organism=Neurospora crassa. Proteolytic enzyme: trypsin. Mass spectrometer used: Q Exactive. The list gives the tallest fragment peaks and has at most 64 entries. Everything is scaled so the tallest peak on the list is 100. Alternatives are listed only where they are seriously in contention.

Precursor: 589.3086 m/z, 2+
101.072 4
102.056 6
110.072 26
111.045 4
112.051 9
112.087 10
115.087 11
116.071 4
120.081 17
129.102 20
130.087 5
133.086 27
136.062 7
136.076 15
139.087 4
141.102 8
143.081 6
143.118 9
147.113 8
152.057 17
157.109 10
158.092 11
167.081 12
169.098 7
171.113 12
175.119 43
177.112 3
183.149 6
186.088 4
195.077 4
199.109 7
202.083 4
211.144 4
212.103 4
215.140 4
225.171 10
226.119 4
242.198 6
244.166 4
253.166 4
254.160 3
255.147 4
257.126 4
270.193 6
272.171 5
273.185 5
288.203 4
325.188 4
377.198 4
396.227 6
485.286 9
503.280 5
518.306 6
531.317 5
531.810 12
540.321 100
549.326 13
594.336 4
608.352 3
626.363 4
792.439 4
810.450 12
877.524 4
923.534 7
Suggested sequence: RLPASTPS(+79.97)LR
ID confidence: 0.80
Competing matches: RLPAST(+79.97)PSLR (0.10); RLPAS(+79.97)TPSLR (0.10)
Same sequence; the site is what is uncertain.
From protein: Phospholipid-transporting ATPase (NCU03592, Q7S7W1)
Neutral mass: 1176.603 Da
Interpreted peaks (best match): 540.321 [precursor-H3PO4++], 175.119 [y1+], 810.450 [y8-H3PO4+], 158.092 [y1-NH3+], 112.087 [imm(R-NH3)], 157.109 [y1-H2O+], 923.534 [y9-H3PO4+], 270.193 [b2+], 242.198 [a2+], 253.166 [b2-NH3+], 792.439 [b8-H3PO4+], 626.363 [b6+], 288.203 [y2+], 608.352 [b6-H2O+], 254.160 [b5-H2O++]